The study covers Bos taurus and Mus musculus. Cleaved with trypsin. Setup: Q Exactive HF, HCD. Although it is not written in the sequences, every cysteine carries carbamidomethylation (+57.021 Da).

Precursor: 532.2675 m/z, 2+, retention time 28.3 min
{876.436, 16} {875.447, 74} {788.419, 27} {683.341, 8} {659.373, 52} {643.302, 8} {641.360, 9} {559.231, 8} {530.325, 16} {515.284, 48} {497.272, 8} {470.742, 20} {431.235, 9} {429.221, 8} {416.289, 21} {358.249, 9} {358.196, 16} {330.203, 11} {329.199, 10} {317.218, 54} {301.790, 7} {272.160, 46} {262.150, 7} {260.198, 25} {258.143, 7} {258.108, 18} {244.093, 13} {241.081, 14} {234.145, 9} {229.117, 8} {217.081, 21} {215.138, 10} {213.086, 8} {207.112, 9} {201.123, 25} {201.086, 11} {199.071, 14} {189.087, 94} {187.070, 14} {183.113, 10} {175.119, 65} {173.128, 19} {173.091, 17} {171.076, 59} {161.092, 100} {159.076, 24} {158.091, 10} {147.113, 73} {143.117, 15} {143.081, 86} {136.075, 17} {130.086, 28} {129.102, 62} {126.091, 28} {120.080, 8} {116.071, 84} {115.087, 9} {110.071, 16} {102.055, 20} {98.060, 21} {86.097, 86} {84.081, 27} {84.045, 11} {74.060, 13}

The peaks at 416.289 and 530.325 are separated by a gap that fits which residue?
The gap equals 114.036 and corresponds to asparagine (N), which has a residue mass of 114.043.

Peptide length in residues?
Residue count: 10.

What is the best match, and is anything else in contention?
1. STSEENVGIK [0.99]

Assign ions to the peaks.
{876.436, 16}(none) {875.447, 74}(y8+) {788.419, 27}(y7+) {683.341, 8}(none) {659.373, 52}(y6+) {643.302, 8}(none) {641.360, 9}(y6-H2O+) {559.231, 8}(none) {530.325, 16}(y5+) {515.284, 48}(none) {497.272, 8}(none) {470.742, 20}(none) {431.235, 9}(none) {429.221, 8}(y8-H2O++) {416.289, 21}(y4+) {358.249, 9}(none) {358.196, 16}(none) {330.203, 11}(none) {329.199, 10}(none) {317.218, 54}(y3+) {301.790, 7}(none) {272.160, 46}(none) {262.150, 7}(none) {260.198, 25}(y2+) {258.143, 7}(none) {258.108, 18}(b3-H2O+) {244.093, 13}(internal-EN) {241.081, 14}(none) {234.145, 9}(none) {229.117, 8}(none) {217.081, 21}(internal-SE) {215.138, 10}(none) {213.086, 8}(none) {207.112, 9}(none) {201.123, 25}(none) {201.086, 11}(none) {199.071, 14}(internal-SE-H2O) {189.087, 94}(b2+) {187.070, 14}(none) {183.113, 10}(none) {175.119, 65}(none) {173.128, 19}(none) {173.091, 17}(none) {171.076, 59}(b2-H2O+) {161.092, 100}(a2+) {159.076, 24}(none) {158.091, 10}(none) {147.113, 73}(y1+) {143.117, 15}(none) {143.081, 86}(none) {136.075, 17}(none) {130.086, 28}(y1-NH3+) {129.102, 62}(y1-H2O+) {126.091, 28}(none) {120.080, 8}(none) {116.071, 84}(none) {115.087, 9}(none) {110.071, 16}(none) {102.055, 20}(imm. E) {98.060, 21}(none) {86.097, 86}(imm. L/I) {84.081, 27}(imm. K-NH3) {84.045, 11}(imm. E-H2O) {74.060, 13}(imm. T)

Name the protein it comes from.
Glomulin (Glmn, Q8BZM1, Mus musculus), residues 587 to 596.

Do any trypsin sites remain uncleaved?
None were missed.